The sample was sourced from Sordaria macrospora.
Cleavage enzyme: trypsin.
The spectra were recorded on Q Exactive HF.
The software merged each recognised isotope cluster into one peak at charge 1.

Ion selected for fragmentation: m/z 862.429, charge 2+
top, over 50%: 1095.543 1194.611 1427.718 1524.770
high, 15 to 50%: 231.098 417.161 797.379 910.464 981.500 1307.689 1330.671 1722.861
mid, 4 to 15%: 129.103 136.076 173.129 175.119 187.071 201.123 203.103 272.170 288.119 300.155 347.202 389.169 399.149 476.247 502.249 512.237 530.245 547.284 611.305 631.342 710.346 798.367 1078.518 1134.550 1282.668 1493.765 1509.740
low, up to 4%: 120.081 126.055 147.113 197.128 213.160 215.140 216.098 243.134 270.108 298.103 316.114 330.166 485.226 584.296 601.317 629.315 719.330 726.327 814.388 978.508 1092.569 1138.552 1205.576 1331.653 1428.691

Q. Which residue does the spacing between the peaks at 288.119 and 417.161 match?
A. The two peaks differ by 129.042; this matches glutamate (E), residue mass 129.043.

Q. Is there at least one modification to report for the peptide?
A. No, none.

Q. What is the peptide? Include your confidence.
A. TEGELVNALSYAEATR - firm

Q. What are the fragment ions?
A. imm. Y at 136.076, LS-CO internal at 173.129, y1 at 175.119, EG internal at 187.071, LS internal at 201.123, a2 at 203.103, LV internal at 213.160, EL-CO internal at 215.140, b2 at 231.098, EL internal at 243.134, b3-H2O at 270.108, b3 at 288.119, EGE-H2O internal at 298.103, GEL internal at 300.155, EGE internal at 316.114, y3 at 347.202, a4 at 389.169, b4-H2O at 399.149, b4 at 417.161, y4 at 476.247, a5 at 502.249, b5-H2O at 512.237, b5 at 530.245, y5 at 547.284, a6 at 601.317, b6-H2O at 611.305, b6 at 629.315, y6 at 710.346, b7-NH3 at 726.327, y7 at 797.379, b8 at 814.388, y8 at 910.464, y9 at 981.500, y10-NH3 at 1078.518, y10 at 1095.543, y11 at 1194.611, y12 at 1307.689, y14 at 1493.765

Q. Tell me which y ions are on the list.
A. y1, y3, y4, y5, y6, y7, y8, y9, y10, y11, y12 and y14.

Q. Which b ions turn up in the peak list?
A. b2, b3, b4, b5, b6 and b8.

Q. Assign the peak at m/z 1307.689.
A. Ion: y12. m/z: 1307.689. Corresponds to the last 12 residues (LVNALSYAEATR), charge 1+.